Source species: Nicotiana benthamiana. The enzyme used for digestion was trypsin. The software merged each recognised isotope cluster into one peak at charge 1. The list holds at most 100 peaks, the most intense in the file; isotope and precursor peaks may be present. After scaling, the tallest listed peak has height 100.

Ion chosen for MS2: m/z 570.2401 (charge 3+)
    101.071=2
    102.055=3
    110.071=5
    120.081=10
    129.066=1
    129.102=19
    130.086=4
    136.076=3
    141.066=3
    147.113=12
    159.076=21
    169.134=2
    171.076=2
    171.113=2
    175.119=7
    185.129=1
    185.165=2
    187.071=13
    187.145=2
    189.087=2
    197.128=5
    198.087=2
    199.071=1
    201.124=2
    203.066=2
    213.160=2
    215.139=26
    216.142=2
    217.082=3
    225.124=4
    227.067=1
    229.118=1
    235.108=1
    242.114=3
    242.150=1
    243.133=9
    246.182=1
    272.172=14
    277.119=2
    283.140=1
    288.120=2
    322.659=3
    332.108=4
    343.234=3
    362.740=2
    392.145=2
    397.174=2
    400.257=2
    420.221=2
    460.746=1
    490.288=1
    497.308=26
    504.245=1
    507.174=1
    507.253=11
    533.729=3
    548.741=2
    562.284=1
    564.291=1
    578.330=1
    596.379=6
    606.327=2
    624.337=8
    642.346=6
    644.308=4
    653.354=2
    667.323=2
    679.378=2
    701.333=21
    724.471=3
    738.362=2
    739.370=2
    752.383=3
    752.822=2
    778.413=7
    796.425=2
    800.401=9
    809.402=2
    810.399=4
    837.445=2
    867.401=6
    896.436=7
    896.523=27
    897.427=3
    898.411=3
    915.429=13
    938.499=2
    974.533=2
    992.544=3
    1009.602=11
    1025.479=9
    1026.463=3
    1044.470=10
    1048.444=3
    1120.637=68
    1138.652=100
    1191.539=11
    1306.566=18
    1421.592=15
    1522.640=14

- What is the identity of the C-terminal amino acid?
  Arginine (R).

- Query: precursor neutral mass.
  Evaluating 3 × (m/z − 1.00728) gives 1707.698 Da.

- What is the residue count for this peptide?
  Peptide length = 16 residues.

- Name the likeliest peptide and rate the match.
  DATDDFEDVGHSSSAR (confident)

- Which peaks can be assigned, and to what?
  - 175.12: y1
- 420.22: y4
- 507.25: y5
- 644.31: y6
- 322.66: y6++
- 701.33: y7
- 800.40: y8
- 915.43: y9
- 1044.47: y10
- 1191.54: y11
- 1306.57: y12
- 1421.59: y13
- 1522.64: y14
- 187.07: b2
- 288.12: b3
- 1026.46: y10-H2O
- 752.82: y14-H2O++
- 159.08: a2
- 332.11: int(TDD)
- 392.15: int(DFE)
- 507.17: int(DDFE)
- 102.06: imm(E)
- 110.07: imm(H)
- 120.08: imm(F)

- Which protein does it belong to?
  Cytochrome b5 (P49098, Nicotiana tabacum), residues 54 to 69 (shared; other genes: 1).

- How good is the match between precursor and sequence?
  Error in ppm: +0.7 (calculated m/z 570.2397).